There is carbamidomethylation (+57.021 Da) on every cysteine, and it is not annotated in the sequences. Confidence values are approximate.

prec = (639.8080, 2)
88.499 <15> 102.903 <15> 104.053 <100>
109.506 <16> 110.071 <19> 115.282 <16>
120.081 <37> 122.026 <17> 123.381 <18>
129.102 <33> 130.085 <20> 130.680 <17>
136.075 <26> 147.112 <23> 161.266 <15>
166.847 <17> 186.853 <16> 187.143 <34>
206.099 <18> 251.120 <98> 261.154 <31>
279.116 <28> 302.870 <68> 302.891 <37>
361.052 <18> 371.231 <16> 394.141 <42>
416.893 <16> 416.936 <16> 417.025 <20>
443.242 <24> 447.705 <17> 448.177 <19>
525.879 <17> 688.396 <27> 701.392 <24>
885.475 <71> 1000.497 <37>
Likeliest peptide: MFDPSGQGVVNK (high, 90%)
Modified residues: none
Chemical formula: C55H87N15O18S
Precursor error: -4.7 ppm
Bonds covered: 5 of 11
From protein: Myosin regulatory light chain 2, atrial isoform (Myl7, Q9QVP4)
Species: Mus musculus
Neutral mass: 1277.601 Da
Order taken from the database: M1-F2, P4-S5, G6-V10
Fragment annotation: imm. M (104.053), imm. F (120.081), y1-18 (129.102), y1-17 (130.085), y1 (147.112), a2 (251.120), y2 (261.154), b2 (279.116), b3 (394.141), y9^2 (443.242), y7 (701.392), y9 (885.475), y10 (1000.497)

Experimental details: Species: Mus musculus. Recorded for this sample: treatment: anti-DBT antibody pull-down. The digestion used trypsin. Measured on Q Exactive (HCD).